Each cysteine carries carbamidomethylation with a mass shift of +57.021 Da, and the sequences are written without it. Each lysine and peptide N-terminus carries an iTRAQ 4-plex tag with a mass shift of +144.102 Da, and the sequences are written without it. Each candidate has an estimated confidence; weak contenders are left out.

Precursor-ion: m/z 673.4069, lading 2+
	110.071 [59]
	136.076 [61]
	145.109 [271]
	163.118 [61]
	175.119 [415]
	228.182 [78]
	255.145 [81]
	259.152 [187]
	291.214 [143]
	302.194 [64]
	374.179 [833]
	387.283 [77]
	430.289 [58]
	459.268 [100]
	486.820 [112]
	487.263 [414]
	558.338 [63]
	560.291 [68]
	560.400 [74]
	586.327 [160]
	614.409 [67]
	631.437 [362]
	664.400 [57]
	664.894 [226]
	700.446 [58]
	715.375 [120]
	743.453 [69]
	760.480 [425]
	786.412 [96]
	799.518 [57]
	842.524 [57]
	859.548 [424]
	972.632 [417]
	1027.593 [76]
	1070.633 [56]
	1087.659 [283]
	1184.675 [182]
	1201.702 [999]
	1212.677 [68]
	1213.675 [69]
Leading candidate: NDLVEALKR, probability 0.99
Elemental formula: C53[13C]6H104N16[15N]2O17; Theoretical neutral mass: 1344.7969 Da; Cleavages seen: 7 of 8; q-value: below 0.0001; Measured neutral mass: 1344.799 Da; Order not fixed by the main ion series: L7-K8
Ions assigned: intact tag (145.109); y1 (175.119); b1 (259.152); b2 (374.179); y2-NH3 (430.289); a3 (459.268); y7++ (486.820); b3 (487.263); a4 (558.338); y3 (560.400); b4 (586.327); y4-NH3 (614.409); y4 (631.437); precursor-H2O++ (664.400); precursor-NH3++ (664.894); b5 (715.375); y5-NH3 (743.453); y5 (760.480); b6 (786.412); y6-NH3 (842.524); y6 (859.548); y7 (972.632); y8-NH3 (1070.633); y8 (1087.659)

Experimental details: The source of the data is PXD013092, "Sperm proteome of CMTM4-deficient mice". The analysed material came from Mus musculus. Conditions of this sample: material: sperm; itraq mix: Cmtm4 knockout and wild type. Protease: trypsin. Run on Q Exactive.